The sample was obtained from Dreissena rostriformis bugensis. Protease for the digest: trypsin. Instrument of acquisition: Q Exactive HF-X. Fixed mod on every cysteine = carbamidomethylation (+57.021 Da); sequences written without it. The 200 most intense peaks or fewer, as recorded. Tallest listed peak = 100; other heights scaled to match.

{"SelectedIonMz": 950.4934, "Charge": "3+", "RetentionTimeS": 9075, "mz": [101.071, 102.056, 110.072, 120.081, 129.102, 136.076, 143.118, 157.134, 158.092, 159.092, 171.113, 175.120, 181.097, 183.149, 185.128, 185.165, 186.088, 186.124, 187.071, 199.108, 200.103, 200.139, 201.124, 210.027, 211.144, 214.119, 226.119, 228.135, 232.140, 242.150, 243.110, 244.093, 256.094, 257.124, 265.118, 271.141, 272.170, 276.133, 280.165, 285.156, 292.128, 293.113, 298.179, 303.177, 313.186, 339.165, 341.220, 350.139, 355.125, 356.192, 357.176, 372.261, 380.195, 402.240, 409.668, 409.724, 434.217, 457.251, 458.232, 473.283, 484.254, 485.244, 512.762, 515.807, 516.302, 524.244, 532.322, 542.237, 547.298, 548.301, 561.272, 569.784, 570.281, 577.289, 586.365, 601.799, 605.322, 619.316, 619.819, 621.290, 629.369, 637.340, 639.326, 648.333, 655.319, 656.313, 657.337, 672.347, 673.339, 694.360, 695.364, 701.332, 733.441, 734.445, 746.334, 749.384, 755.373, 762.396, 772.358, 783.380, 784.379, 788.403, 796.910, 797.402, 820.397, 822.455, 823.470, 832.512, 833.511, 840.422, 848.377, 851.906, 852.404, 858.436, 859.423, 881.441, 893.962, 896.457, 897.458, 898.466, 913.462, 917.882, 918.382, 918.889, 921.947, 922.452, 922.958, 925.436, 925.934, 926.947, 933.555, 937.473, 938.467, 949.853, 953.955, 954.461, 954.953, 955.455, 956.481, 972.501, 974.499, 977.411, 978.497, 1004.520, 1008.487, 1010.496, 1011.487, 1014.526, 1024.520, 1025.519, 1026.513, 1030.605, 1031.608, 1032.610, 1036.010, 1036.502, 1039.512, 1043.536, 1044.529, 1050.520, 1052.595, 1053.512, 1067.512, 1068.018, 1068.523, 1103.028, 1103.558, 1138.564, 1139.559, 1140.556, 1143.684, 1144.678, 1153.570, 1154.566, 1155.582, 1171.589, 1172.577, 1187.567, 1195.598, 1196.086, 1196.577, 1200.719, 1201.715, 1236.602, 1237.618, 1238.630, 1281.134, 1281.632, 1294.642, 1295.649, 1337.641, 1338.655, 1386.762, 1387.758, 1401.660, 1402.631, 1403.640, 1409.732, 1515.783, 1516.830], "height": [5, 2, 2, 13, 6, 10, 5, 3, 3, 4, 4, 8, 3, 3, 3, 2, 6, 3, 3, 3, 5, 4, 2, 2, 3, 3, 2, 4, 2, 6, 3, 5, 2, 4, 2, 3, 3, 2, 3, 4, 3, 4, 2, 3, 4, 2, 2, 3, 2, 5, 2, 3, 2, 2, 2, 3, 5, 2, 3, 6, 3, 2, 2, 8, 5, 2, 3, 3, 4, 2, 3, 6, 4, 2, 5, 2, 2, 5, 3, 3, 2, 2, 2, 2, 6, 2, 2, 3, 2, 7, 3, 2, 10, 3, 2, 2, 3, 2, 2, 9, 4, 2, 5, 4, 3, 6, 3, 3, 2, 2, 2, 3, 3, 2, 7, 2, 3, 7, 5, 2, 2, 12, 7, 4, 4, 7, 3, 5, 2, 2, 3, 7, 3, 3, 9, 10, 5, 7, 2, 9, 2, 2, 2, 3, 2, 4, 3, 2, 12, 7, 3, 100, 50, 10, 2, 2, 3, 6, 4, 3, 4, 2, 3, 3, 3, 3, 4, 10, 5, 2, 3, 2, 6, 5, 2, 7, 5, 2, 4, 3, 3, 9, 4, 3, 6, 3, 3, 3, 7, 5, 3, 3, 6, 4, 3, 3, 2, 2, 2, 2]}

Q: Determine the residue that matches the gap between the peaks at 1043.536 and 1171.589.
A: The peaks are 128.053 apart, matching glutamine (Q) with residue mass 128.059.

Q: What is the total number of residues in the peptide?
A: Its length is 27 residues.

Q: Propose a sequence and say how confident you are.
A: GTDETKNILAQYEGEGIPTVFIAVAGR (secure)

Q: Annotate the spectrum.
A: 175.12 [y1], 232.14 [y2], 303.18 [y3], 402.24 [y4], 473.28 [y5], 586.37 [y6], 733.44 [y7], 832.51 [y8], 933.56 [y9], 1030.61 [y10], 515.81 [y10(2+)], 1143.68 [y11], 1200.72 [y12], 1386.76 [y14], 1052.60 [y20(2+)], 746.33 [b7], 859.42 [b8], 972.50 [b9], 1043.54 [b10], 1171.59 [b11], 158.09 [y1-17], 256.09 [b3-18], 1153.57 [b11-18], 577.29 [b11-18(2+)], 1050.52 [b20-17(2+)], 228.14 [VAG internal], 242.15 [AVA internal], 244.09 [GEG internal], 280.17 [PTV-18 internal], 298.18 [PTV internal], 313.19 [LAQ internal], 341.22 [NIL internal], 357.18 [GEGI internal], 629.37 [PTVFIA internal], 101.07 [imm Q], 102.06 [imm E], 120.08 [imm F], 136.08 [imm Y], 734.45 [y7 M+1], 833.51 [y8 M+1], 1031.61 [y10 M+1], 1032.61 [y10 M+2], 1144.68 [y11 M+1], 1154.57 [b11-18 M+1], 1201.72 [y12 M+1], 1387.76 [y14 M+1]

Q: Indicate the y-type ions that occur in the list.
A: y1, y2, y3, y4, y5, y6, y7, y8, y9, y10, y11, y12, y14 and y20.